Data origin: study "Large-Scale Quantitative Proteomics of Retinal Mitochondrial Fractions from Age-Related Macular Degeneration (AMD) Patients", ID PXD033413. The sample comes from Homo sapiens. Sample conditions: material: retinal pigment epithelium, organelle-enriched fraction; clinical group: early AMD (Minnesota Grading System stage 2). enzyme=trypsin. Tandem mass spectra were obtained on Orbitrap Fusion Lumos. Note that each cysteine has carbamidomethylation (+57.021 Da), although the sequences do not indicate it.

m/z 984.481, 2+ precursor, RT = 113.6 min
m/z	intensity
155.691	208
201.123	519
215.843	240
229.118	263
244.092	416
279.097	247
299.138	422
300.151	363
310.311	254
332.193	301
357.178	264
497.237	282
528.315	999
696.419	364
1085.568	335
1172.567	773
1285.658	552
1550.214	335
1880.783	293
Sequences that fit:
1) YYDQIISALEEDPVGQK 0.90
Mods: none | Molecular formula: C88H134N20O31 | Monoisotopic mass: 1966.9524 Da | Matched intensity: 65% | Cleavages seen: 5 of 16 | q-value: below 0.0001 | Protein match: Plexin-B3 (PLXNB3, Q9ULL4) | Precursor neutral mass: 1966.947 Da
Assignments: 201.123 int IS; 244.092 int DQ; 279.097 int YD; 299.138 a2; 332.193 y3; 357.178 int DQI; 528.315 y5; 1085.568 y10; 1172.567 y11; 1285.658 y12